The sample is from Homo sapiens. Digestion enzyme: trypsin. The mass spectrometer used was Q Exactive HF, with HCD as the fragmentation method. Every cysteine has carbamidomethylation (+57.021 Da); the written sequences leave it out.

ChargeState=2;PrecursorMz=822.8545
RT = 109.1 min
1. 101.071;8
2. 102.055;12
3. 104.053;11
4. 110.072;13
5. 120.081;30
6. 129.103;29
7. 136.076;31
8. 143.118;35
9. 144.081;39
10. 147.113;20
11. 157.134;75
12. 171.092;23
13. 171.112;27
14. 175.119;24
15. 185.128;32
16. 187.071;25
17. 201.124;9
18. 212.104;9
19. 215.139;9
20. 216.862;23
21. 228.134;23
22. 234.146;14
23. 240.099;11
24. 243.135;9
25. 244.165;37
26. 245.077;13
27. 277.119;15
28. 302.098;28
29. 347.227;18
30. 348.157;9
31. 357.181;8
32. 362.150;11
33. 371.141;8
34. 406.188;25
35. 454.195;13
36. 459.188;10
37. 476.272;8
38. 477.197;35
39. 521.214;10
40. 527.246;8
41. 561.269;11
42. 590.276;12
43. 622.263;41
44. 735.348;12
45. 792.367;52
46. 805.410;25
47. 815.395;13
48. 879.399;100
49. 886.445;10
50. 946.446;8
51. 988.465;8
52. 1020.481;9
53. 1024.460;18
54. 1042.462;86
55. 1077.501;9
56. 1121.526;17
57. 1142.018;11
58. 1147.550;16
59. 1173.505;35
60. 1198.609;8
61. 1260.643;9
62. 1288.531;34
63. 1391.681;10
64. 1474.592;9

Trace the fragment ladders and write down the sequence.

Precursor neutral mass is 1643.694 Da (m/z 822.8545, charge state 2+).

y ladder, read from the C-terminal end, beginning with water plus a proton (19.018):
y1 175.119: +156.101 = R
y3 406.188: +231.069 = a gap consistent with A + C(+57.02)
y4 521.214: +115.026 = D
y5 622.263: +101.049 = T
y6 735.348: +113.085 = L/I
y7 792.367: +57.019 = G
y8 879.399: +87.032 = S
y9 1042.462: +163.063 = Y
y10 1173.505: +131.043 = M
y11 1288.531: +115.026 = D
y ion 1474.592: +186.061 = a gap consistent with W, or A + D, or E + G
Step from the last y ion to MH+: 170.11 = a gap consistent with A + V, or G + L/I

b ions, from the N-terminus, starting at a proton (1.007):
b2 171.112: +170.105 = a gap consistent with A + V, or G + L/I
b3 228.134: +57.022 = G
b4 357.181: +129.047 = E

Partial sequence: {170.105}GEDMYSGLTD{231.069}R. Mass does not tell L from I, so L stands for either.

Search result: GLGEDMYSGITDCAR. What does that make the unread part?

Gap 170.105 -> GL (170.106)
Gap 231.069 -> C(cam)A (231.068)
The peptide's calculated mass is 1643.692 Da.

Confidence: 99%
Peak annotations: 102.055 = imm. E; 104.053 = imm. M; 136.076 = imm. Y; 143.118 = a2; 171.112 = b2; 175.119 = y1; 187.071 = int(GE); 215.139 = int(IT); 228.134 = b3; 245.077 = int(ED); 302.098 = int(GED); 357.181 = b4; 406.188 = y3; 454.195 = b5-18; 521.214 = y4; 622.263 = y5; 735.348 = y6; 792.367 = y7; 879.399 = y8; 1024.460 = y9-18; 1042.462 = y9; 1173.505 = y10; 1288.531 = y11; 1474.592 = y13